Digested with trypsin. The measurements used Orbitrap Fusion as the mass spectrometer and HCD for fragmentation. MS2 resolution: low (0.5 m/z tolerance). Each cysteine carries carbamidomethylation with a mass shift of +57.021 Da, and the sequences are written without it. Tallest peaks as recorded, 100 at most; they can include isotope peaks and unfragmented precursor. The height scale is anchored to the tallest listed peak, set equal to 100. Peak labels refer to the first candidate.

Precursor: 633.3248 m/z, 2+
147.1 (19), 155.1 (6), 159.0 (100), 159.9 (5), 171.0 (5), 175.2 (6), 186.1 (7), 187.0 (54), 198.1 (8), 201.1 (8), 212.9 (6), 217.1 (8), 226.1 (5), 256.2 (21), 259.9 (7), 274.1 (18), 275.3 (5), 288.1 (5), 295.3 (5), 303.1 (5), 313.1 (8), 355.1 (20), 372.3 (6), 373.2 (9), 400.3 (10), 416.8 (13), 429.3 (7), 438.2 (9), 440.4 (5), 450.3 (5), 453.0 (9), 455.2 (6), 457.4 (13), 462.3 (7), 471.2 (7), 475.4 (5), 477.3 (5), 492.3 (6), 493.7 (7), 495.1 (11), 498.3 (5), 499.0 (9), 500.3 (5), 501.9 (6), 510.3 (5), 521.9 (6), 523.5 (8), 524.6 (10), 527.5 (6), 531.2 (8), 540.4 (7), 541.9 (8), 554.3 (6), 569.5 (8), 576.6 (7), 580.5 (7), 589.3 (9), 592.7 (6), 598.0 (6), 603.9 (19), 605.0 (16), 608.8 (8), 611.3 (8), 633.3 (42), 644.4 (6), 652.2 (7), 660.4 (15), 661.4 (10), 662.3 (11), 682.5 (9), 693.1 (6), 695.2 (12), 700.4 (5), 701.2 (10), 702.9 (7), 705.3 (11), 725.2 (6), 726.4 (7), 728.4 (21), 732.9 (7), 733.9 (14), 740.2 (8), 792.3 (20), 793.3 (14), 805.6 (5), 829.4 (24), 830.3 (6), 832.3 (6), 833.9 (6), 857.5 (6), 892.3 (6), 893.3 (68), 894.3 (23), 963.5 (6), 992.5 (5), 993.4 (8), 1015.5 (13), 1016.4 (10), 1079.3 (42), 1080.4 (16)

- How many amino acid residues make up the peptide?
  13 residues.

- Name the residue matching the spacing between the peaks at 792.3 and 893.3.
  Delta = 101.0; match: threonine (T) (residue mass 101.0).

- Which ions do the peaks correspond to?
  147.1: y1; 159.0: a2; 187.0: b2; 274.1: b3; 303.1: y3; 355.1: b4-H2O; 373.2: b4; 400.3: y4; 662.3: b7; 705.3: y7; 792.3: y8; 893.3: y9; 894.3: y9 13C; 963.5: b10; 1079.3: y11; 1080.4: y11 13C

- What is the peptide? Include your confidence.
  SVSVTSTM(ox)GPGVK (0.99)